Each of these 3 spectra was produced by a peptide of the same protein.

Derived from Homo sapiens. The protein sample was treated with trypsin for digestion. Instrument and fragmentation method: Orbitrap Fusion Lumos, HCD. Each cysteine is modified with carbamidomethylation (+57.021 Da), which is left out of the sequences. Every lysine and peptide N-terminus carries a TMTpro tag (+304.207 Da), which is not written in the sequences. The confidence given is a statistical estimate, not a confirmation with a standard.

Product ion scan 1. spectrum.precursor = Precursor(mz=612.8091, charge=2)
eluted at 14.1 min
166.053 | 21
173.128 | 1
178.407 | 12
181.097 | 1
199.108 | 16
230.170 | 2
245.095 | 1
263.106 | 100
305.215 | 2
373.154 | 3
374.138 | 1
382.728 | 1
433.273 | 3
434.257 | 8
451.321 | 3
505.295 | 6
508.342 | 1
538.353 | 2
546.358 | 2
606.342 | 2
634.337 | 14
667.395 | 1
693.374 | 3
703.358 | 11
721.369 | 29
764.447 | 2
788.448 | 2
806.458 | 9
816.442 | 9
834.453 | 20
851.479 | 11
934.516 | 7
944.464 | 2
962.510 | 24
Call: EAESLQPM[Oxidation], probability 99%
Fragment assignments: y2+ at 263.106 | b4+ at 721.369 | b6+ at 962.510 | y1+ at 166.053 | b5+ at 834.453 | y2-CH4SO+ at 199.108 | b3+ at 634.337 | b4-H2O+ at 703.358 | b5-H2O+ at 816.442 | a5+ at 806.458 | b1+ at 434.257 | a6+ at 934.516 | b2+ at 505.295 | a4+ at 693.374 | y3-H2O+ at 373.154 | a3+ at 606.342 | cleaved tag at 305.215 | y3-NH3+ at 374.138 | y2-H2O+ at 245.095

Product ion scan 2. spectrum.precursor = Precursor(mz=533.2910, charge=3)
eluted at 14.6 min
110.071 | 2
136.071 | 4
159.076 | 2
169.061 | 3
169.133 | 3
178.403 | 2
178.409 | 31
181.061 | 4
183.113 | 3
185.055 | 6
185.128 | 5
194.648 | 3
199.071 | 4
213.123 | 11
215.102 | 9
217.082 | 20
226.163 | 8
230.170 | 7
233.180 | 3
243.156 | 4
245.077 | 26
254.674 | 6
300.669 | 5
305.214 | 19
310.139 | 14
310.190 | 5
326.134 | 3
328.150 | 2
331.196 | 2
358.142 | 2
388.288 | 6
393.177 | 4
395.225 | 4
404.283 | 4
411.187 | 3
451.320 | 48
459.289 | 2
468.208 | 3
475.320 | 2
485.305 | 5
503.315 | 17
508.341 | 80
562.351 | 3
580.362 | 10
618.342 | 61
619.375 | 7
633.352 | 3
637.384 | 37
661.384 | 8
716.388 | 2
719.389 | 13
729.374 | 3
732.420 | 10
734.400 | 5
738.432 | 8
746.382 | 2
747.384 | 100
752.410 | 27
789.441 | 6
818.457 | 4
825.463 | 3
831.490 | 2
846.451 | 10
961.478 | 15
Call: PTDEVDEGK, probability 99%
Fragment assignments: b4+ at 747.384 | y2+ at 508.341 | b3+ at 618.342 | y1+ at 451.320 | y3+ at 637.384 | y4+ at 752.410 | int(DE) at 245.077 | int(TD) at 217.082 | cleaved tag at 305.214 | b2+ at 503.315 | b6+ at 961.478 | a4+ at 719.389 | b5+ at 846.451 | int(VD) at 215.102 | y1++ at 226.163 | y3-H2O+ at 619.375 | y2++ at 254.674 | y4-H2O+ at 734.400 | y3-H2O++ at 310.190 | b2-H2O+ at 485.305 | int(TD-H2O) at 199.071 | a5+ at 818.457 | b4-H2O+ at 729.374 | a2+ at 475.320

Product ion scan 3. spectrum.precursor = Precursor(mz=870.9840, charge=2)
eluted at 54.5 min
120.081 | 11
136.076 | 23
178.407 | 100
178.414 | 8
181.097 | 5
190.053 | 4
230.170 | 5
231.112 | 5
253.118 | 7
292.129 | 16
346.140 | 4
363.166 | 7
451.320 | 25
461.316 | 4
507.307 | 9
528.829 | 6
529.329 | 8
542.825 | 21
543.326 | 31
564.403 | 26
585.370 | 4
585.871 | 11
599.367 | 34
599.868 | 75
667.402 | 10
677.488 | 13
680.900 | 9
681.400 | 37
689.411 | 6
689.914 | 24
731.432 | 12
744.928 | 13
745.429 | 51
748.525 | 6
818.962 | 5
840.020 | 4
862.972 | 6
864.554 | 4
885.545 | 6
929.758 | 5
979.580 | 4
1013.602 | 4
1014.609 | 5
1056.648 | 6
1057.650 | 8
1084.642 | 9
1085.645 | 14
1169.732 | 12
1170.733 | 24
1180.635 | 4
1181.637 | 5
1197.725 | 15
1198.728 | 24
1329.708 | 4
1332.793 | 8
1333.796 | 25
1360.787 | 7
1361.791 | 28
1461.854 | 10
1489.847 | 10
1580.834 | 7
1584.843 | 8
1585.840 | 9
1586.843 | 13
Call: RPVVEQALYQFS, probability 99%
Fragment assignments: b8++ at 599.367 | imm(Y) at 136.076 | b7++ at 542.825 | b8+ at 1197.725 | b10++ at 744.928 | a8+ at 1169.732 | imm(F) at 120.081 | b9++ at 680.900 | b7+ at 1084.642 | b6++ at 507.307 | a9+ at 1332.793 | a7+ isotope at 1057.650 | b9+ at 1360.787 | y2+ at 253.118 | y3-H2O+ at 363.166 | a7+ at 1056.648 | b5+ at 885.545 | b6+ isotope at 1014.609 | b1+ at 461.316 | b6+ at 1013.602

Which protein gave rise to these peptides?
Plexin-B2 (PLXNB2, O15031).